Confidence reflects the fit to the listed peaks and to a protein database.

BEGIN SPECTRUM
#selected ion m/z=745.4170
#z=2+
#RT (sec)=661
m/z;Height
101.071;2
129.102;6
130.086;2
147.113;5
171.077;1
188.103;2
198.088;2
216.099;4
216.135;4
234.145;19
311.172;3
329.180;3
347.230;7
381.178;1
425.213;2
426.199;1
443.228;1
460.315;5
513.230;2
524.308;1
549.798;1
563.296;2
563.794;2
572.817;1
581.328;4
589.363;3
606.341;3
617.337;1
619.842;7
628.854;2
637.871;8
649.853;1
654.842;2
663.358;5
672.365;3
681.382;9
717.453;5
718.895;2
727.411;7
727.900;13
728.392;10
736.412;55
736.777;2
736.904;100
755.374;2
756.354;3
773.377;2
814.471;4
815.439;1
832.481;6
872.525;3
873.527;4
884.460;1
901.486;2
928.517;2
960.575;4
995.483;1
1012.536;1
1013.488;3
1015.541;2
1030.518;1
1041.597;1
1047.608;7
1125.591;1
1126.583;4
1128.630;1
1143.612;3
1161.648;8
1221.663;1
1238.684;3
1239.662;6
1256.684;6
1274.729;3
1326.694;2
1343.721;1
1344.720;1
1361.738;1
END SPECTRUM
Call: QSLNSKDKELLSK [0.99]
PTMs: none | Chemical formula: C63H112N18O23 | Calculated monoisotopic mass: 1488.8148 Da | Precursor error: +3.1 ppm | Explained intensity: 85% | Cleavages seen: 12 of 12 | Taxon: Methanococcus maripaludis
Assigned peaks: 101.071 a(1), 129.102 y(1)-H2O, 130.086 y(1)-NH3, 147.113 y(1), 188.103 a(2), 198.088 b(2)-H2O, 216.099 b(2), 216.135 y(2)-H2O, 234.145 y(2), 311.172 b(3)-H2O, 329.180 b(3), 347.230 y(3), 425.213 b(4)-H2O, 426.199 b(4)-NH3, 443.228 b(4), 460.315 y(4), 513.230 b(5)-NH3, 524.308 y(9)^2, 563.296 b(10)-H2O^2, 563.794 b(10)-NH3^2, 572.817 y(10)-NH3^2, 581.328 y(10)^2, 589.363 y(5), 619.842 b(11)-H2O^2, 628.854 b(11)^2, 637.871 y(11)^2, 663.358 b(12)-H2O^2, 672.365 b(12)^2, 681.382 y(12)^2, 717.453 y(6), 736.412 prec-H2O^2, 736.904 prec-NH3^2, 755.374 b(7)-H2O, 756.354 b(7)-NH3, 773.377 b(7), 814.471 y(7)-H2O, 832.481 y(7), 884.460 b(8)-NH3, 901.486 b(8), 960.575 y(8), 1013.488 b(9)-NH3, 1030.518 b(9), 1047.608 y(9), 1125.591 b(10)-H2O, 1126.583 b(10)-NH3, 1143.612 b(10), 1161.648 y(10), 1238.684 b(11)-H2O, 1239.662 b(11)-NH3, 1256.684 b(11), 1274.729 y(11), 1326.694 b(12)-NH3, 1343.721 b(12), 1344.720 b(12) iso1

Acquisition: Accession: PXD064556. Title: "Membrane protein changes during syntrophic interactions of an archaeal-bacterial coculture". Species listed for the study: Nitratidesulfovibrio vulgaris str. Hildenborough and Methanococcus maripaludis S2. Conditions of this sample: treatment: monoculture; material: whole cells; medium: CCMA medium, anaerobic, 37 °C; time: stationary phase. Digest: trypsin. Measured on Orbitrap Exploris 480 (HCD).